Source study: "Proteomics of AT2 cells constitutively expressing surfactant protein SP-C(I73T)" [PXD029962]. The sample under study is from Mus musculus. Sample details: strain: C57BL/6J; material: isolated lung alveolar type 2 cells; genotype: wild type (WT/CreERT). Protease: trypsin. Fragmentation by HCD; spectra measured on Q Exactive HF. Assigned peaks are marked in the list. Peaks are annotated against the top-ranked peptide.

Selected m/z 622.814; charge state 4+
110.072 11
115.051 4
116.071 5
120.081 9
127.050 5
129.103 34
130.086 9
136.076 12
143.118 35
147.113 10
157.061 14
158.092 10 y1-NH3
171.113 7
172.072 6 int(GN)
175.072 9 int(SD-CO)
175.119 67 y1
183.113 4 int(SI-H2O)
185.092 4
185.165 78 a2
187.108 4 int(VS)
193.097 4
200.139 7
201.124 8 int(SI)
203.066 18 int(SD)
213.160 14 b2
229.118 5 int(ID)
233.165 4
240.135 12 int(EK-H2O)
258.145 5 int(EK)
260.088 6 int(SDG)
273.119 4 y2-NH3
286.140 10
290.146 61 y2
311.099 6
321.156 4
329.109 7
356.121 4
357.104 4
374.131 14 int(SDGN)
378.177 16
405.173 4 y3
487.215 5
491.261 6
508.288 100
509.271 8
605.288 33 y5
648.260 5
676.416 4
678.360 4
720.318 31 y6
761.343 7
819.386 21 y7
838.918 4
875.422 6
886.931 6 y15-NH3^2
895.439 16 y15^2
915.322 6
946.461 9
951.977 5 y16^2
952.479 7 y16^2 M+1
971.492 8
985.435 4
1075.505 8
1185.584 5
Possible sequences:
- LVSDGNINSDRIQEKVDSIDDR (prob. 90%)
Modifications: none
Calculated mass: 2487.2201 Da
Organism: Mus musculus
Observed mass: 2487.227 Da